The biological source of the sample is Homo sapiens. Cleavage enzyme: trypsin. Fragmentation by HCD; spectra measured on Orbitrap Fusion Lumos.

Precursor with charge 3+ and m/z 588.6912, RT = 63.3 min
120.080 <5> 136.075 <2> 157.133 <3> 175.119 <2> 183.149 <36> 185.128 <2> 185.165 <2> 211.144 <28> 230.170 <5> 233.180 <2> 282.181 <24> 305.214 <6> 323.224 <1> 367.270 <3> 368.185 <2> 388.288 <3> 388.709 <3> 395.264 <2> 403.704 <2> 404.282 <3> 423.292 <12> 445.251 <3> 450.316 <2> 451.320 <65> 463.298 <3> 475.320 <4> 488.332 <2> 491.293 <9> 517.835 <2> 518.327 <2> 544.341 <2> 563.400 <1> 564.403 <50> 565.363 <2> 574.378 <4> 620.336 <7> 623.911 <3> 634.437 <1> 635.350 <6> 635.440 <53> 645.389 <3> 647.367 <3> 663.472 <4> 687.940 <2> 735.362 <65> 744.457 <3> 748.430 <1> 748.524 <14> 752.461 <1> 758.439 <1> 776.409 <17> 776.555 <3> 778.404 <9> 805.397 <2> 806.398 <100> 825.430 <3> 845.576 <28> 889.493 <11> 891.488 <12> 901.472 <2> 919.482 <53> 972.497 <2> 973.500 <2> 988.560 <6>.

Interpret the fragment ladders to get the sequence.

Neutral precursor mass: 1763.052 Da, from m/z 588.6912 at charge 3+.

y series, read from the C-terminus, beginning at water plus a proton (19.018):
y1 451.320: +432.302 = K(+304.21)
y2 564.403: +113.083 = L/I
y3 635.440: +71.037 = A
y4 748.524: +113.084 = L/I
y5 845.576: +97.052 = P
Subtracting the last y ion from MH+: 918.48 = a gap, not read here

Start at 1.007 (a proton) and follow the b series from the N-terminus:
b1 491.293: +490.286 = W with the terminal +304.21
b2 620.336: +129.043 = E
b3 735.362: +115.026 = D
b4 806.398: +71.036 = A
b5 919.482: +113.084 = L/I

Result: [+304.2071]-WEDAIPLALK[+304.2071], 1763.048 Da (calculated). The steps do not tell L from I, so the letters chosen there are not shown by the ladders.

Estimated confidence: 99%
Peak assignments:
- 451.320: y1
- 564.403: y2
- 635.440: y3
- 748.524: y4
- 845.576: y5
- 423.292: y5^2+
- 491.293: b1
- 620.336: b2
- 735.362: b3
- 806.398: b4
- 919.482: b5
- 901.472: b5-H2O
- 463.298: a1
- 778.404: a4
- 891.488: a5
- 157.133: internal-AI-CO
- 183.149: internal-IP-CO
- 185.128: internal-AI
- 211.144: internal-IP
- 282.181: internal-AIP
- 395.264: internal-AIPL
- 305.214: intact tag